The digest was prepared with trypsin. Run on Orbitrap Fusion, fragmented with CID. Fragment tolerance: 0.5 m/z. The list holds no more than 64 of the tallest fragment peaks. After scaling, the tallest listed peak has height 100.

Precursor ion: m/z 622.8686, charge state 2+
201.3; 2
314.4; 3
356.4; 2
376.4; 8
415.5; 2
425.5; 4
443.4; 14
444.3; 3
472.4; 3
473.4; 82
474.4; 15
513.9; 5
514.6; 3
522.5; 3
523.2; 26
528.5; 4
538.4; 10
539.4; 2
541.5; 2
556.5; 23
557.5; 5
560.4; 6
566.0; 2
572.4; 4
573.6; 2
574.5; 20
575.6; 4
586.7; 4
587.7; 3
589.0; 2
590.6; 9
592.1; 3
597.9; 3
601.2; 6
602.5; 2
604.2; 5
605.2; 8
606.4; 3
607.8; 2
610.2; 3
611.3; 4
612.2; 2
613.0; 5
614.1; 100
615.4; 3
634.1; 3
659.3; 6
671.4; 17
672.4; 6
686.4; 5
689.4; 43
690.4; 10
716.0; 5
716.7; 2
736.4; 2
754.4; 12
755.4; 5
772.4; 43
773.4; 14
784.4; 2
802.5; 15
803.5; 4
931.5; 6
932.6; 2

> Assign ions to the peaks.
y1 +K(tmt) = 376.4 | y2 +P = 473.4 | y3 +T = 574.5 | y4 +D = 689.4 | y5 +I = 802.5 | y6 +E = 931.5 | y7^2 +L = 523.2 | b2 +TV = 201.3 | b3 +L = 314.4 | b4 +E = 443.4 | b5 +I = 556.5 | b6 +D = 671.4 | b7 +T = 772.4 | b5-18 = 538.4 | b7-18 = 754.4 | precursor-18^2 = 614.1 | b4+i = 444.3 | y2+i = 474.4 | b5-18+i = 539.4 | y3+i = 575.6 | y4+i = 690.4 | b7-18+i = 755.4 | b7+i = 773.4 | y5+i = 803.5 | y6+i = 932.6

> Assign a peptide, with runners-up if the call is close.
#1 TVLEIDTPK(tmt)	99%

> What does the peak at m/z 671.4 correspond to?
That's b6 at m/z 671.4, in other words the first 6 residues (TVLEID), charge 1+.

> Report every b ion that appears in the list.
b2, b3, b4, b5, b6 and b7.